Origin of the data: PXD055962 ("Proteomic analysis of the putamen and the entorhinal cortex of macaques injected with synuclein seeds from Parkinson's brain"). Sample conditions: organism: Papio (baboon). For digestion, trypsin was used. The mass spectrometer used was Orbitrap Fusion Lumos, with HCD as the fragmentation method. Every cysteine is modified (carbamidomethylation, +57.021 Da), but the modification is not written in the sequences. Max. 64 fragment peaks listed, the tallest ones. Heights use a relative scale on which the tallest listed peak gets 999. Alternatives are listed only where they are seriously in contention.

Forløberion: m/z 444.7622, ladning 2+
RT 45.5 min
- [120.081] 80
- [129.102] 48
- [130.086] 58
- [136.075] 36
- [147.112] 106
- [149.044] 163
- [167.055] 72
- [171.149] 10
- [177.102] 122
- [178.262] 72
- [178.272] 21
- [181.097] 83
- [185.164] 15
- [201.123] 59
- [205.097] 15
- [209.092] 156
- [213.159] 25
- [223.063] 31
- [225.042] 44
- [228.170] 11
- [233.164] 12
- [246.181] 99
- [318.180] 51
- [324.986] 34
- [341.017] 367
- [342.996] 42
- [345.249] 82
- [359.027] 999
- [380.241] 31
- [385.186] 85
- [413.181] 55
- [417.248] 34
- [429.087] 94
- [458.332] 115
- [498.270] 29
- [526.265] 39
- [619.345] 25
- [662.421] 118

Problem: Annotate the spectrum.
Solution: {"147.11": "y1 +K", "246.18": "y2 +V", "345.25": "y3 +V", "458.33": "y4 +I", "662.42": "y6 +GF", "380.24": "y7^2+ +P", "129.10": "y1-H2O", "130.09": "y1-NH3", "228.17": "y2-H2O", "209.09": "b2-H2O", "413.18": "b4-H2O", "526.27": "b5-H2O", "318.18": "int(GFI)", "417.25": "int(GFIV)", "120.08": "imm F"}

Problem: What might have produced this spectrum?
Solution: EPGFIVVK (99%)

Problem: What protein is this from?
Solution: Oxidation resistance protein 1 (OXR1, A0A096NYI7, Papio anubis), residues 635 to 642.

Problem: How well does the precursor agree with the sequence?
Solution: Error in ppm: -2.0 (calculated m/z 444.7631).

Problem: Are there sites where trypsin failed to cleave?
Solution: Count: 0.

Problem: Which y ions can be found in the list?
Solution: y1, y2, y3, y4, y6 and y7.